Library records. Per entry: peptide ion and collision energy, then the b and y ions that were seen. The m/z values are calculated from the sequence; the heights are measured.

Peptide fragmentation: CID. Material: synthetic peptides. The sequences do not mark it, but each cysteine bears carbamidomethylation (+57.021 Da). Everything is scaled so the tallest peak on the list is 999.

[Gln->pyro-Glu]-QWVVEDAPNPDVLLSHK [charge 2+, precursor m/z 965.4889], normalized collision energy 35
298.119;20 <b2>
371.204;60 <y3>
397.187;290 <b3>
484.288;60 <y4>
496.255;350 <b4>
595.830;110 <y11 2+>
597.372;120 <y5>
625.298;110 <b5>
653.344;30 <y12 2+>
696.440;120 <y6>
717.865;90 <y13 2+>
740.325;200 <b6>
767.399;150 <y14 2+>
811.467;120 <y7>
816.933;60 <y15 2+>
892.436;50 <b16 2+>
908.520;300 <y8>
909.973;170 <y16 2+>
1022.563;60 <y9>
1119.616;999 <y10>
1190.653;430 <y11>
1234.537;10 <b11>
1305.680;230 <y12>
1333.606;20 <b12>
1434.722;120 <y13>
1533.791;20 <y14>
1783.865;120 <b16>

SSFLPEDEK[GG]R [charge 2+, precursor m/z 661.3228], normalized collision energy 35
322.140;180 <b3>
417.257;100 <y2>
435.224;130 <b4>
444.215;260 <y6 2+>
500.757;80 <y7 2+>
546.299;50 <y3>
574.291;50 <y8 2+>
617.807;10 <y9 2+>
776.346;10 <b7>
790.369;30 <y5>
887.422;999 <y6>
905.389;10 <b8>
1000.506;50 <y7>
1147.574;10 <y8>

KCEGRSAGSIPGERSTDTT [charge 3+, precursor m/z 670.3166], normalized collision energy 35
423.698;38 <b8 2+>
467.214;89 <b9 2+>
482.223;582 <y9 2+>
524.220;885 <y5>
572.282;38 <b11 2+>
610.791;25 <y12 2+>
631.298;63 <b5>
646.310;25 <y13 2+>
680.321;38 <y6>
743.365;164 <b14 2+>
789.367;13 <b7>
796.387;126 <y16 2+>
809.364;25 <y7>
846.389;25 <b8>
860.908;240 <y17 2+>
866.385;89 <y8>
894.918;190 <b17 2+>
933.421;63 <b9>
940.924;696 <y18 2+>
945.442;152 <b18 2+>
963.438;999 <y9>
1046.505;303 <b10>

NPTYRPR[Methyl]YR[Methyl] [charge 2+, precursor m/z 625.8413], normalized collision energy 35
189.135;250 <y1>
212.103;110 <b2>
310.187;20 <y4 2+>
313.151;10 <b3>
316.661;60 <b5 2+>
352.198;180 <y2>
388.238;10 <y5 2+>
450.246;230 <b7 2+>
469.770;260 <y6 2+>
476.214;10 <b4>
520.293;170 <y7 2+>
522.315;110 <y3>
531.778;999 <b8 2+>
568.820;769 <y8 2+>
619.367;829 <y4>
632.315;150 <b5>
729.368;20 <b6>
775.469;30 <y5>
899.485;160 <b7>
1062.548;340 <b8>

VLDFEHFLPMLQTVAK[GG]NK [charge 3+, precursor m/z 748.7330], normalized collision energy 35
261.156;70 <y2>
328.187;40 <b3>
337.203;30 <y5 2+>
371.182;10 <b6 2+>
387.727;60 <y6 2+>
444.716;20 <b7 2+>
451.756;30 <y7 2+>
475.255;30 <b4>
501.258;90 <b8 2+>
503.294;220 <y3>
508.298;80 <y8 2+>
549.785;120 <b9 2+>
574.331;759 <y4>
604.298;50 <b5>
615.305;310 <b10 2+>
622.345;470 <y10 2+>
671.847;320 <b11 2+>
673.399;719 <y5>
678.887;110 <y11 2+>
735.876;80 <b12 2+>
741.357;40 <b6>
774.447;500 <y6>
786.400;280 <b13 2+>
820.951;110 <y13 2+>
835.934;150 <b14 2+>
871.453;110 <b15 2+>
885.472;90 <y14 2+>
888.425;60 <b7>
902.505;270 <y7>
959.006;60 <y15 2+>
992.522;150 <b16 2+>
1001.509;999 <b8>
1015.589;70 <y8>
1016.520;160 <y16 2+>
1049.543;130 <b17 2+>
1073.062;20 <y17 2+>
1098.562;10 <b9>
1146.630;20 <y9>
1229.602;190 <b10>
1243.683;30 <y10>
1342.686;110 <b11>
1470.745;20 <b12>
1741.898;10 <b15>

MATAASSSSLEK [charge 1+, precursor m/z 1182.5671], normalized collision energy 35
446.207;120 <b5>
476.271;310 <y4>
533.239;50 <b6>
563.304;320 <y5>
620.271;60 <b7>
650.336;460 <y6>
707.303;629 <b8>
737.368;999 <y7>
808.405;749 <y8>
879.442;420 <y9>
907.419;120 <b10>
980.490;949 <y10>
1036.462;390 <b11>
1051.527;190 <y11>

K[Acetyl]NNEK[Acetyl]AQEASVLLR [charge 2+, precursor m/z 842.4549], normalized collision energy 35
285.156;100 <b2>
288.203;260 <y2>
399.199;120 <b3>
401.287;909 <y3>
449.225;20 <b7 2+>
493.785;50 <y9 2+>
500.355;280 <y4>
513.746;40 <b8 2+>
528.241;390 <b4>
549.265;40 <b9 2+>
578.838;30 <y10 2+>
587.388;709 <y5>
592.781;10 <b10 2+>
642.315;70 <b11 2+>
643.359;40 <y11 2+>
658.425;619 <y6>
698.347;340 <b5>
698.857;90 <b12 2+>
700.381;100 <y12 2+>
755.399;10 <b13 2+>
757.402;130 <y13 2+>
769.384;270 <b6>
787.467;659 <y7>
897.442;240 <b7>
915.526;679 <y8>
986.563;999 <y9>
1026.485;210 <b8>
1097.522;320 <b9>
1156.668;509 <y10>
1184.554;110 <b10>
1283.623;290 <b11>
1285.711;230 <y11>
1396.707;230 <b12>
1399.754;290 <y12>
1509.791;200 <b13>

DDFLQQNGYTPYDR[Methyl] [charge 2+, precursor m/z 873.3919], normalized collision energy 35
378.130;100 <b3>
443.209;20 <y7 2+>
491.214;90 <b4>
500.230;10 <y8 2+>
564.278;999 <y4>
619.272;140 <b5>
628.289;70 <y10 2+>
665.325;539 <y5>
684.831;100 <y11 2+>
747.331;180 <b6>
758.365;370 <y12 2+>
815.878;60 <y13 2+>
828.389;230 <y6>
861.374;110 <b7>
885.410;210 <y7>
918.395;20 <b8>
999.453;260 <y8>
1081.458;270 <b9>
1127.512;280 <y9>
1182.506;450 <b10>
1255.570;180 <y10>
1442.622;20 <b12>
1557.649;20 <b13>

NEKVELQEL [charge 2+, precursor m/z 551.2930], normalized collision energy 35
244.093;121 <b2>
261.145;101 <y2>
300.653;20 <b5 2+>
357.195;20 <b6 2+>
372.188;91 <b3>
389.203;111 <y3>
421.224;91 <b7 2+>
471.256;161 <b4>
485.746;999 <b8 2+>
494.271;343 <y8 2+>
502.287;182 <y4>
600.299;202 <b5>
631.330;81 <y5>
713.383;202 <b6>
730.398;71 <y6>
841.441;454 <b7>
858.493;151 <y7>
970.484;131 <b8>

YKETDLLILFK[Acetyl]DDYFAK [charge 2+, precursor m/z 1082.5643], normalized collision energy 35
365.218;50 <y3>
421.208;60 <b3>
522.256;20 <b4>
528.282;190 <y4>
618.847;20 <b10 2+>
637.283;180 <b5>
643.309;210 <y5>
750.367;260 <b6>
758.336;270 <y6>
761.414;20 <b12 2+>
818.927;20 <b13 2+>
821.940;10 <y13 2+>
863.451;360 <b7>
900.459;10 <b14 2+>
928.441;480 <y7>
936.985;10 <y15 2+>
976.535;689 <b8>
1001.033;50 <y16 2+>
1009.511;20 <b16 2+>
1075.510;440 <y8>
1089.619;60 <b9>
1188.594;999 <y9>
1236.688;310 <b10>
1301.678;579 <y10>
1406.793;140 <b11>
1414.762;220 <y11>
1521.820;90 <b12>
1527.846;310 <y12>
1636.847;90 <b13>
1642.873;30 <y13>
1743.920;100 <y14>
1799.910;40 <b14>
1872.963;80 <y15>
1946.979;20 <b15>

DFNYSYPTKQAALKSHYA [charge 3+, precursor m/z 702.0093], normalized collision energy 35
253.118;40 <y2>
263.103;60 <b2>
359.698;20 <y6 2+>
377.146;100 <b3>
390.177;20 <y3>
395.216;20 <y7 2+>
430.735;10 <y8 2+>
477.209;70 <y4>
540.209;90 <b4>
558.753;30 <b9 2+>
605.304;110 <y5>
609.336;160 <y11 2+>
622.783;30 <b10 2+>
627.241;90 <b5>
657.862;360 <y12 2+>
658.301;340 <b11 2+>
718.388;100 <y6>
739.394;350 <y13 2+>
750.362;20 <b13 2+>
782.910;999 <y14 2+>
789.425;140 <y7>
790.304;70 <b6>
857.925;10 <b15 2+>
860.462;80 <y8>
864.441;649 <y15 2+>
887.357;10 <b7>
921.463;749 <y16 2+>
926.455;579 <b16 2+>
988.521;30 <y9>
1314.716;10 <y12>
1315.595;10 <b11>

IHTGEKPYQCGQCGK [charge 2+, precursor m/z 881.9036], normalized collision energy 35
251.150;11 <b2>
352.198;101 <b3>
364.165;168 <y3>
527.769;34 <b9 2+>
538.262;404 <b5>
549.245;56 <y5>
666.357;213 <b6>
677.798;34 <y11 2+>
706.308;34 <y12 2+>
709.276;191 <y6>
756.832;595 <y13 2+>
780.340;135 <b13 2+>
825.362;292 <y14 2+>
837.334;22 <y7>
926.473;22 <b8>
1000.398;67 <y8>
1054.532;112 <b9>
1097.450;999 <y9>
1214.562;67 <b10>
1225.545;112 <y10>
1271.584;22 <b11>
1354.588;34 <y11>
1399.642;79 <b12>
1411.609;303 <y12>
1512.657;449 <y13>
1616.694;34 <b14>

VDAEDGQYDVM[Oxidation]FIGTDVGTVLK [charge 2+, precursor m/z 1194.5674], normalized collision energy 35
460.313;10 <y4>
517.334;90 <y5>
530.209;30 <b5>
575.329;10 <y11 2+>
587.231;10 <b6>
616.403;110 <y6>
698.381;20 <y13 2+>
715.289;60 <b7>
731.430;80 <y7>
832.477;80 <y8>
837.426;10 <y15 2+>
878.353;90 <b8>
889.499;999 <y9>
929.966;20 <y17 2+>
987.480;30 <y18 2+>
993.380;100 <b9>
1002.583;220 <y10>
1052.001;10 <y19 2+>
1087.520;90 <y20 2+>
1092.448;140 <b10>
1149.651;340 <y11>
1239.483;90 <b11>
1296.687;380 <y12>
1386.552;90 <b12>
1395.755;160 <y13>
1499.636;320 <b13>
1510.782;260 <y14>
1556.657;20 <b14>
1657.705;20 <b15>
1673.845;160 <y15>
1772.732;20 <b16>
1858.926;40 <y17>
1871.800;40 <b17>

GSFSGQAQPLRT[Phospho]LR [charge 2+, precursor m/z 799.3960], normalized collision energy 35
288.203;589 <y2>
379.161;40 <b4>
469.217;150 <y3>
482.260;50 <y7 2+>
517.779;50 <y8 2+>
564.241;70 <b6>
565.291;110 <b11 2+>
581.808;60 <y9 2+>
610.319;160 <y10 2+>
625.318;240 <y4>
635.278;240 <b7>
653.835;260 <y11 2+>
655.798;50 <b12 2+>
712.340;30 <b13 2+>
727.369;360 <y12 2+>
738.402;190 <y5>
763.337;450 <b8>
770.885;180 <y13 2+>
835.455;999 <y6>
860.390;20 <b9>
963.514;180 <y7>
973.474;100 <b10>
1034.551;160 <y8>
1129.575;340 <b11>
1219.631;10 <y10>
1306.663;10 <y11>
1310.589;350 <b12>
1423.673;110 <b13>